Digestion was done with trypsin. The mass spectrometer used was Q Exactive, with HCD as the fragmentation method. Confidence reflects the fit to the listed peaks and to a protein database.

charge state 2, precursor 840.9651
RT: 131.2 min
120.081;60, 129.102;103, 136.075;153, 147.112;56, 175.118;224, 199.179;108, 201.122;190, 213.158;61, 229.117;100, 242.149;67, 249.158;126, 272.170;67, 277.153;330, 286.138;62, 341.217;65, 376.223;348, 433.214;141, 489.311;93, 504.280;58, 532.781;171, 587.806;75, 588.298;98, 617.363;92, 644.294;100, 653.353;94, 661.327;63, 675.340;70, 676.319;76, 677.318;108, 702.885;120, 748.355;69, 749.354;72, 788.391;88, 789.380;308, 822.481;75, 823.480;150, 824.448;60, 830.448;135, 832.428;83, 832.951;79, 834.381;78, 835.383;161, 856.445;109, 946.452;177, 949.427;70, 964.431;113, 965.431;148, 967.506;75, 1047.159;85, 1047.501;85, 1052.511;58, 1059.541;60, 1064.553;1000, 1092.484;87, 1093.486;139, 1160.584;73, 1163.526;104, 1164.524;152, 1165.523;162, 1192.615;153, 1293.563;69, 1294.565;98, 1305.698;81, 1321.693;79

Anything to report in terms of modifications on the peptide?
No.

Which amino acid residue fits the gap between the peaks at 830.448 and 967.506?
Gap: 137.058 | Match: histidine (H) | Residue mass: 137.059

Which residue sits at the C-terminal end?
The residue is arginine (R).

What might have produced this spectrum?
YLVLQPHGQGVNISR
Probability: 0.99
Not ruled out: none found

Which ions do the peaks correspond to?
imm Y (136.075), y1 (175.118), IS internal (201.122), LV internal (213.158), LQ internal (242.149), a2 (249.158), b2 (277.153), VLQ internal (341.217), b3 (376.223), b4 (489.311), y10^2+ (532.781), y11-18^2+ (587.806), y11-17^2+ (588.298), b5 (617.363), y12^2+ (653.353), y13^2+ (702.885), y8 (830.448), y9 (967.506), y10 (1064.553), y11 (1192.615), y12 (1305.698)
Probably co-isolated: DLGTEAQESAGWGSNR (2+), giving b2 (229.117), b3 (286.138), y4 (433.214), y6 (676.319), y8 (834.381)